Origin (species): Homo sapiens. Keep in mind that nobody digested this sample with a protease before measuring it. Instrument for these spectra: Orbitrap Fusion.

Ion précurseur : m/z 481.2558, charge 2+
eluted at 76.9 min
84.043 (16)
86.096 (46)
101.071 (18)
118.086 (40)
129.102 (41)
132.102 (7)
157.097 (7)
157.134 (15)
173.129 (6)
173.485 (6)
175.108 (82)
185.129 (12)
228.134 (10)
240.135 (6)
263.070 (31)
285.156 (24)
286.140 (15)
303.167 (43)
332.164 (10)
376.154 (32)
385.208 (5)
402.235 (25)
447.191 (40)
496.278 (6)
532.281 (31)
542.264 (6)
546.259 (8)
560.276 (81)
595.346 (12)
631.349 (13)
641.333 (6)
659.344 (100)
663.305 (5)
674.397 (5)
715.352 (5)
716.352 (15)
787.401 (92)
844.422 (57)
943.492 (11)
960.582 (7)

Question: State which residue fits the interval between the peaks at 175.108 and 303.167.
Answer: Subtraction gives 128.059, which matches the residue mass of glutamine (Q) (128.059).

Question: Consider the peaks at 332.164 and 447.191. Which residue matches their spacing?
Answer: The gap comes to 115.027. The residue that fits is aspartate (D), residue mass 115.027.

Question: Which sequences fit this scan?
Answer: ALM[Oxidation]DLVQGV, 99%

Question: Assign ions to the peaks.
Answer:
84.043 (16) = imm(Q-NH3)
86.096 (46) = imm(L/I)
101.071 (18) = imm(Q)
118.086 (40) = y_1
129.102 (41) = ?
132.102 (7) = ?
157.097 (7) = y_2-H2O
157.134 (15) = a_2
173.129 (6) = ?
173.485 (6) = ?
175.108 (82) = y_2
185.129 (12) = b_2
228.134 (10) = int. VQ
240.135 (6) = ?
263.070 (31) = int. M[Oxidation]D
285.156 (24) = y_3-H2O
286.140 (15) = y_3-NH3
303.167 (43) = y_3
332.164 (10) = b_3
376.154 (32) = int. LM[Oxidation]D
385.208 (5) = y_4-NH3
402.235 (25) = y_4
447.191 (40) = b_4
496.278 (6) = b_5-CH4SO
532.281 (31) = a_5
542.264 (6) = b_5-H2O
546.259 (8) = ?
560.276 (81) = b_5
595.346 (12) = b_6-CH4SO
631.349 (13) = a_6
641.333 (6) = b_6-H2O
659.344 (100) = b_6
663.305 (5) = ?
674.397 (5) = ?
715.352 (5) = ?
716.352 (15) = ?
787.401 (92) = b_7
844.422 (57) = b_8
943.492 (11) = ?
960.582 (7) = ?

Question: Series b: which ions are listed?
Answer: b2, b3, b4, b5, b6, b7 and b8.

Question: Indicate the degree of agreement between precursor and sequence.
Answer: theoretical_mz=481.2548; error=+2.1 ppm.

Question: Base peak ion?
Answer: The signal at m/z 659.344 is annotated b_6: the first 6 residues (ALMDLV), charge 1+.

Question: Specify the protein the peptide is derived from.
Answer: All trans-polyprenyl-diphosphate synthase PDSS2 (PDSS2, Q86YH6), residues 218 to 226.